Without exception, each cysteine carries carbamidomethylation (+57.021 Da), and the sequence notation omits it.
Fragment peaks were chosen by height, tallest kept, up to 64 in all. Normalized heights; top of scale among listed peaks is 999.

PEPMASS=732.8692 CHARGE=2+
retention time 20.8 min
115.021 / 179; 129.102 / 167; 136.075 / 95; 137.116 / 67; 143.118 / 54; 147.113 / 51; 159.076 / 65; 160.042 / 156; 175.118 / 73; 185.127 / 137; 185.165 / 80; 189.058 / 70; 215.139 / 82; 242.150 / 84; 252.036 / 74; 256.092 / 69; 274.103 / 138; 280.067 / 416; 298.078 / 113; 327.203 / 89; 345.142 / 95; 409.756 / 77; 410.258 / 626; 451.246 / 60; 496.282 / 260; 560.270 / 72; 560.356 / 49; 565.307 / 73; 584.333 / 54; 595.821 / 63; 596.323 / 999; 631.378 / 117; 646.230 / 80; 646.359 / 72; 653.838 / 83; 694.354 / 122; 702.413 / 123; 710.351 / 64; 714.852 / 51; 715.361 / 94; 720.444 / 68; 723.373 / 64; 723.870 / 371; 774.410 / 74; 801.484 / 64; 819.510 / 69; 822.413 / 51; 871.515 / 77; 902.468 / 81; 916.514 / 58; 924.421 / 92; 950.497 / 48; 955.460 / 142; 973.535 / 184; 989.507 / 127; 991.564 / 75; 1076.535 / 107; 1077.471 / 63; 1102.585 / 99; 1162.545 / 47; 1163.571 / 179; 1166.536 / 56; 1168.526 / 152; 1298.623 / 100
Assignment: ASDAEGDVAALNR[Label:13C(6)15N(4)]R[Label:13C(6)15N(4)]
How sure: firm, 99%
PTMs: a heavy SILAC label on R13 and a heavy SILAC label on R14
Formula: C45[13C]12H97N13[15N]8O23
Monoisotopic mass: 1463.7232 Da
Precursor mass error: +0.5 ppm
Matched intensity: 45%
Bond coverage: 7 of 13
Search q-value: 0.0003
Source protein: Isoform 2 of Tropomyosin alpha-4 chain (TPM4, P67936-2)
Protein positions: 78-91
Protein's organism: Homo sapiens
Precursor neutral mass: 1463.724 Da
Residues whose order the peaks leave open: A1-S2, G6-D7, A9-R13
Marked peaks: 185.127 y(1); 720.444 y(6); 819.510 y(7); 410.258 y(7)++; 991.564 y(9); 496.282 y(9)++; 596.323 y(11)++; 653.838 y(12)++; 159.076 b(2); 274.103 b(3); 345.142 b(4); 646.230 b(7); 560.356 y(4)-H2O; 916.514 y(8)-H2O; 973.535 y(9)-H2O; 1102.585 y(10)-H2O; 256.092 b(3)-H2O; 723.870 parent-H2O++; 242.150 VAA internal

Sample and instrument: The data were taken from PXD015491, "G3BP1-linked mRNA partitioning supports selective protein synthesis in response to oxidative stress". Sample species: Homo sapiens. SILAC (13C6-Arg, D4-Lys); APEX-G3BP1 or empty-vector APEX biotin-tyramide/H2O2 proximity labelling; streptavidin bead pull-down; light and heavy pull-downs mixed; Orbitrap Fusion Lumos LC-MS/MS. The protease used was trypsin. The spectra come from Orbitrap Fusion Lumos, and fragmentation was by HCD.